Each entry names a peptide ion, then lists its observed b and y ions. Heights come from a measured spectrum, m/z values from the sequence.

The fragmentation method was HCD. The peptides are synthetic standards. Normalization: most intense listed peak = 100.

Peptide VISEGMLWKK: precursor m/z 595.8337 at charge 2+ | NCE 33
147.113	27	y1
213.160	25	b2
275.208	14	y2
461.287	21	y3
489.758	11	y8^2
546.299	7	y9^2
574.371	8	y4
762.433	23	y6
891.476	12	y7
978.508	100	y8
1091.592	10	y9

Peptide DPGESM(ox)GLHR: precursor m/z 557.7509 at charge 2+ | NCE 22
175.119	3	y1
213.087	2	b2
312.178	3	y2
399.151	5	b4
451.711	9	y8^2
482.283	1	y4
500.237	100	y9^2
629.319	1	y5
716.351	6	y6
803.324	2	b8
845.393	1	y7
902.415	3	y8
940.383	2	b9

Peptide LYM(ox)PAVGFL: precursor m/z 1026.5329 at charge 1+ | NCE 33
277.155	57	b2
279.170	19	y2
336.192	11	y3
424.190	84	b3
435.260	22	y4
506.297	4	y5
521.243	8	b4
592.280	28	b5
603.350	100	y6
691.348	8	b6
748.370	7	b7
750.385	4	y7

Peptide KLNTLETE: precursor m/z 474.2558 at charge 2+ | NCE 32
148.060	100	y1
242.186	4	b2
249.108	84	y2
356.229	8	b3
400.729	1	b7^2
457.277	20	b4
570.361	23	b5
699.404	34	b6
800.451	8	b7